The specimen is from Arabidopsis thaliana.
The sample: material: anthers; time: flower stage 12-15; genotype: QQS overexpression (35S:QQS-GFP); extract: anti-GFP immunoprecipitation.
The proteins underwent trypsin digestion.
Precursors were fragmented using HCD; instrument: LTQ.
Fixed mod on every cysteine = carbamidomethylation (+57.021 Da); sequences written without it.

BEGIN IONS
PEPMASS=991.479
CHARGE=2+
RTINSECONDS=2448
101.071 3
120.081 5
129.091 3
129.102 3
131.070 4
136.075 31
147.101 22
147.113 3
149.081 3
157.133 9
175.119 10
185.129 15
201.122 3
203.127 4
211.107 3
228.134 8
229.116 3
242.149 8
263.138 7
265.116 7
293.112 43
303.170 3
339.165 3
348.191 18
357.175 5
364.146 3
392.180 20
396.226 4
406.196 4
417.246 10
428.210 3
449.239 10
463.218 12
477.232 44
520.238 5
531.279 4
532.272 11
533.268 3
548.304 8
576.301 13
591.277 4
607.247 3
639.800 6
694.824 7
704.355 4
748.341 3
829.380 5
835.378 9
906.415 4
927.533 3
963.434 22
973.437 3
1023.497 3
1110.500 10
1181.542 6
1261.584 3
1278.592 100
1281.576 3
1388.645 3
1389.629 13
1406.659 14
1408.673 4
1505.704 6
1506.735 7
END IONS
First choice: AIYEVQPAFGASTDDLER, firm
Mods: none
Theoretical neutral mass: 1980.9429 Da
Backbone bonds with an ion: 14 of 17
Observed mass: 1980.943 Da
Specificity: one end was not made by the enzyme
Labelled peaks:
- 175.119: y1
- 417.246: y3
- 532.272: y4
- 748.341: y6
- 835.378: y7
- 906.415: y8
- 963.434: y9
- 1110.500: y10
- 1181.542: y11
- 591.277: y11++
- 1278.592: y12
- 639.800: y12++
- 1406.659: y13
- 1505.704: y14
- 185.129: b2
- 348.191: b3
- 477.232: b4
- 576.301: b5
- 704.355: b6
- 1388.645: y13-H2O
- 1389.629: y13-NH3
- 694.824: y13-H2O++
- 157.133: a2
- 449.239: a4
- 548.304: a5
- 201.122: internal-EV-CO
- 211.107: internal-EV-H2O
- 228.134: internal-VQ
- 229.116: internal-EV
- 265.116: internal-YE-CO
- 293.112: internal-YE
- 339.165: internal-EVQ-H2O
- 357.175: internal-EVQ
- 392.180: internal-YEV
- 396.226: internal-VQPA
- 406.196: internal-IYE
- 520.238: internal-YEVQ
- 101.071: immonium Q
- 120.081: immonium F
- 136.075: immonium Y